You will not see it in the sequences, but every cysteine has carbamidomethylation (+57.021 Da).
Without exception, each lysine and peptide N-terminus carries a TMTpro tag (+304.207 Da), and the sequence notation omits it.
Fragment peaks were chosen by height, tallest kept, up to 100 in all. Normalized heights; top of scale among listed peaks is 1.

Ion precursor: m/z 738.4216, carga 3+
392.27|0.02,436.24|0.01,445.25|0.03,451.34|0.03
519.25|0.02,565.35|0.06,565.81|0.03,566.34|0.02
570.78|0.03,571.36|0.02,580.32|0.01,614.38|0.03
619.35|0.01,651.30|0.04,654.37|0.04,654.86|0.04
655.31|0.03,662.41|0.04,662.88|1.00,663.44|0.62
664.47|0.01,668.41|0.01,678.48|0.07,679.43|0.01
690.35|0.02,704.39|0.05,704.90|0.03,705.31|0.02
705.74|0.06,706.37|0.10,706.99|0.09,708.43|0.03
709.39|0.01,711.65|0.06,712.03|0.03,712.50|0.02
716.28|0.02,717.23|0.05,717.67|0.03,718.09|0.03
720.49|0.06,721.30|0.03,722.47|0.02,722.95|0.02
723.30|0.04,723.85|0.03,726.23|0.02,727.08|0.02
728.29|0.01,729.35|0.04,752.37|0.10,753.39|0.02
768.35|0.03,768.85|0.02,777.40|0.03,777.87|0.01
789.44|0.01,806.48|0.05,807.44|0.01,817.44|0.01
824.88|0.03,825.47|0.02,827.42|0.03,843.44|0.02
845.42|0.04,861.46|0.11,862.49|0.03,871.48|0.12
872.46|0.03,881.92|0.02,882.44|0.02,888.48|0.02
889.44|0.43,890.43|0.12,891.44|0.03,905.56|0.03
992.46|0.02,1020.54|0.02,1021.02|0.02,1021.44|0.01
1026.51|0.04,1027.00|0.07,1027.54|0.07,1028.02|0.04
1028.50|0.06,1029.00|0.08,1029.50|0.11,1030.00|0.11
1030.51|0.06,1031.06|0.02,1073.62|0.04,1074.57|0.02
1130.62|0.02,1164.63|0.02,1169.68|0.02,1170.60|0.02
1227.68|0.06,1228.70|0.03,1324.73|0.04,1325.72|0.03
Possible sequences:
1) SSTATHPPGPAVQLNK [0.99]
Modified residues: only the fixed ones
Intensity explained: 48%
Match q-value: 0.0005
Source protein: Ribosomal RNA processing protein 1 homolog B (RRP1B, Q14684)
Protein's organism: Homo sapiens
Interpreted peaks: y2 565.35, y3 678.48, y4 806.48, y5 905.56, y7 1073.62, y8 1130.62, y8++ 565.81, y9 1227.68, y9++ 614.38, y10 1324.73, y10++ 662.88, b4 651.30, b5 752.37, b6 889.44, b9++ 570.78, b12++ 704.39, b13++ 768.35, b14++ 824.88, y5-NH3 888.48, b6-H2O 871.48, a6 861.46, y3 isotope 679.43, b5 isotope 753.39, y4 isotope 807.44, b6-H2O isotope 872.46, b6 isotope 890.43, y7 isotope 1074.57, y9 isotope 1228.70, y10 isotope 1325.72

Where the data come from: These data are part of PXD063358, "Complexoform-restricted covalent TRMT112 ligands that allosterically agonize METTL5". Sample source (organism): Homo sapiens. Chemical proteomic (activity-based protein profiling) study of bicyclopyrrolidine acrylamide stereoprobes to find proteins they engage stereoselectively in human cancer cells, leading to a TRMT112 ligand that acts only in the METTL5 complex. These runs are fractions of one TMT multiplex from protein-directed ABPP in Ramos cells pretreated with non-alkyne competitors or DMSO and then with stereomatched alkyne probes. Conditions of this sample: strain: Ramos; material: cells; extract: streptavidin enrichment of probe-labelled proteins (protein-directed ABPP); method: TMT multiplex, MS3, Orbitrap; multiplexed conditions: DMSO or competitors FWG-1A, FWG-1B, FWG-2A, FWG-2B (50 µM, 3 h) followed by alkyne probes FWG-3A, FWG-3B, FWG-4A, FWG-4B (10 µM, 1 h); fraction: 10. Cleavage enzyme: trypsin. MS/MS fragmentation: CID. The fragment scans are low resolution (about ±0.5 m/z).